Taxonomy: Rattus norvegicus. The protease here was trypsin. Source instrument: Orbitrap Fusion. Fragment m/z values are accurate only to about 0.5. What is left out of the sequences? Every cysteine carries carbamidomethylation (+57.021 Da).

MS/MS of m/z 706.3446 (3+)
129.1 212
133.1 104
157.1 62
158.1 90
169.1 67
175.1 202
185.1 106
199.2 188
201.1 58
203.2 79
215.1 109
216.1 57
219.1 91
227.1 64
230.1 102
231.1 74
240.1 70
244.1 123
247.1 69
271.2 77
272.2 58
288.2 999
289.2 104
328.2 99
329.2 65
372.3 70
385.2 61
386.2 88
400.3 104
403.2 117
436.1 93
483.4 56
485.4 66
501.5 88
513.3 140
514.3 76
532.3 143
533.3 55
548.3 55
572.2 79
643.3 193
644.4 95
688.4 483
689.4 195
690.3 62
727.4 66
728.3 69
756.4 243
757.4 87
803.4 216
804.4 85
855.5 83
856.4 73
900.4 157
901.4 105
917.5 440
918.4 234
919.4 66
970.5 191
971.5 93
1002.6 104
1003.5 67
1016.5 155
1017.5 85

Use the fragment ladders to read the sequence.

Precursor at m/z 706.3446 and 3+, hence neutral mass 2116.012 Da.

y series, C-terminal end first, starting from the mass of water plus a proton (19.018):
y1 175.1: +156.1 = R
y2 288.2: +113.1 = L/I
y3 403.2: +115.0 = D
y4 532.3: +129.1 = E
y(n) 688.4: +156.1 = a gap that could be R, or G + V
y(n) 803.4: +115.0 = D
y(n) 917.5: +114.1 = N
y(n) 1016.5: +99.0 = V
MH+ exceeds the last y ion by 1100.5, corresponding to an unresolved gap

b ions, from the N-terminus, starting at a proton (1.007):
b2 244.1: +243.1 = a gap that could be D + K/Q, or E + N, or G + W, or R + S
b3 372.3: +128.2 = K/Q
b5 572.2: +199.9 = a gap that could be A + E, or L/I + S, or T + V
b6 643.3: +71.1 = A
b7 756.4: +113.1 = L/I
b8 855.5: +99.1 = V
b9 970.5: +115.0 = D

The complement of y 1016.5 lies 131.0 from b 970.5: M

From these steps alone: {243.1}(K/Q){199.9}ALVDMVND{156.1}EDLR. Mass does not tell L from I, so L stands for either.

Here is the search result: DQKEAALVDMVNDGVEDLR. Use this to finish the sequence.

243.1: DQ, 243.086 by calculation
199.9: EA, 200.080 by calculation
156.1: GV, 156.090 by calculation
Total: 2116.011 Da calculated, 2116.012 Da from the precursor.

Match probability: 0.99
What each peak is: 175.1 [y1], 288.2 [y2], 403.2 [y3], 532.3 [y4], 688.4 [y6], 803.4 [y7], 917.5 [y8], 1016.5 [y9], 244.1 [b2], 372.3 [b3], 572.2 [b5], 643.3 [b6], 756.4 [b7], 855.5 [b8], 970.5 [b9], 157.1 [y1-18], 158.1 [y1-17], 271.2 [y2-17], 385.2 [y3-18], 900.4 [y8-17], 227.1 [b2-17], 533.3 [y4+i], 644.4 [b6+i], 689.4 [y6+i], 757.4 [b7+i], 804.4 [y7+i], 901.4 [y8-17+i], 918.4 [y8+i], 971.5 [b9+i], 1017.5 [y9+i]